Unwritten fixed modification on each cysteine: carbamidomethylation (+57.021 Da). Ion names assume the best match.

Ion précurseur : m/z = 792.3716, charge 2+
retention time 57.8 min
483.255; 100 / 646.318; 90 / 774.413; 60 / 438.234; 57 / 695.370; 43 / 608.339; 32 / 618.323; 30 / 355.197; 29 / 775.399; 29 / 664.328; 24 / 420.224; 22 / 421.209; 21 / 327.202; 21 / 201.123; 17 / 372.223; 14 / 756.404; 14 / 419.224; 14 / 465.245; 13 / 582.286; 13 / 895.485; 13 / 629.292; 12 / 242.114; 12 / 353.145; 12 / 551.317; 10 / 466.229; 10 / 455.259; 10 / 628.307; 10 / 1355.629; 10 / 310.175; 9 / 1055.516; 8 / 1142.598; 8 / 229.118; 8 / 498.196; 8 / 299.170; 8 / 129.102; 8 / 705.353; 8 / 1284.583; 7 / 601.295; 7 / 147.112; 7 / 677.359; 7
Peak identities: 129.10 -> y1-H2O | 147.11 -> y1 | 201.12 -> a2 | 229.12 -> b2 | 419.22 -> y5 | 582.29 -> y6 | 677.36 -> y7-H2O | 695.37 -> y7 | 895.49 -> y9 | 1055.52 -> y10 | 1284.58 -> y12 | 1355.63 -> y13
Likeliest peptide: EVADNCSILYGGSAK [very strong]
PTMs: only the fixed ones; Calculated mass: 1582.7297 Da; Backbone bonds with an ion: 8 of 14; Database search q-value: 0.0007; Precursor neutral mass: 1582.729 Da; Order not shown by the fragments: E1-V2, D4-N5, S7-I8, G11-A14

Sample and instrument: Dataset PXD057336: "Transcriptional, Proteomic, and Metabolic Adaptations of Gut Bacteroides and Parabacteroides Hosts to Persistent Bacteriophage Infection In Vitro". Enzyme used for proteolysis: trypsin. Instrument and fragmentation method: Orbitrap Exploris 480, HCD.